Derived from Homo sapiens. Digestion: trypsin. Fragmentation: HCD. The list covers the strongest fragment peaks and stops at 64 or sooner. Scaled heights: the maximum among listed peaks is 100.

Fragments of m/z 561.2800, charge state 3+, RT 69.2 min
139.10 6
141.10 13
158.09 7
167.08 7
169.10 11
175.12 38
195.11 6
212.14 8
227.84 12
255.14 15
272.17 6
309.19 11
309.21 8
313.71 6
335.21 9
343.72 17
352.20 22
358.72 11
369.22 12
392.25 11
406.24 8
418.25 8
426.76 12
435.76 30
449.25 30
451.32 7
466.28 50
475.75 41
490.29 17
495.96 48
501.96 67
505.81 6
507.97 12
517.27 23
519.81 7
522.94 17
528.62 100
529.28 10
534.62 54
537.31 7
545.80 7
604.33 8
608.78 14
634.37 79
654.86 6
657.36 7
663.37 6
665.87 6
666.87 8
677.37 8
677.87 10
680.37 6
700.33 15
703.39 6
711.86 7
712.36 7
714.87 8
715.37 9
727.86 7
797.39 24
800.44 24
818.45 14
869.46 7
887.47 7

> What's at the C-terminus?
Residue: arginine (R).

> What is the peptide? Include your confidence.
(tmtpro)-RRS(ph)PS(ph)PAPPPR
Estimated probability: 0.99

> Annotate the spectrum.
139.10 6 n/a
141.10 13 internal-PA-CO
158.09 7 y1-NH3
167.08 7 n/a
169.10 11 internal-PA
175.12 38 y1
195.11 6 internal-PP
212.14 8 n/a
227.84 12 n/a
255.14 15 y2-NH3
272.17 6 y2
309.19 11 n/a
309.21 8 b2++
313.71 6 n/a
335.21 9 n/a
343.72 17 b3-H3PO4++
352.20 22 y3-NH3
358.72 11 n/a
369.22 12 y3
392.25 11 b4-H3PO4++
406.24 8 n/a
418.25 8 n/a
426.76 12 n/a
435.76 30 n/a
449.25 30 y4-NH3
451.32 7 n/a
466.28 50 y4
475.75 41 b5-H3PO4++
490.29 17 n/a
495.96 48 n/a
501.96 67 n/a
505.81 6 n/a
507.97 12 n/a
517.27 23 n/a
519.81 7 n/a
522.94 17 n/a
528.62 100 precursor-H3PO4+++
529.28 10 n/a
534.62 54 n/a
537.31 7 y5
545.80 7 n/a
604.33 8 n/a
608.78 14 b7++
634.37 79 y6
654.86 6 n/a
657.36 7 n/a
663.37 6 n/a
665.87 6 n/a
666.87 8 n/a
677.37 8 n/a
677.87 10 n/a
680.37 6 n/a
700.33 15 n/a
703.39 6 y7-H3PO4
711.86 7 n/a
712.36 7 n/a
714.87 8 n/a
715.37 9 n/a
727.86 7 n/a
797.39 24 n/a
800.44 24 y8-H3PO4
818.45 14 n/a
869.46 7 n/a
887.47 7 n/a

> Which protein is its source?
Serine/arginine repetitive matrix protein 1 (SRRM1, Q8IYB3), residues 558 to 568.

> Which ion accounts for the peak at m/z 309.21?
That's b2++ at m/z 309.21, in other words the first 2 residues (RR), charge 2+.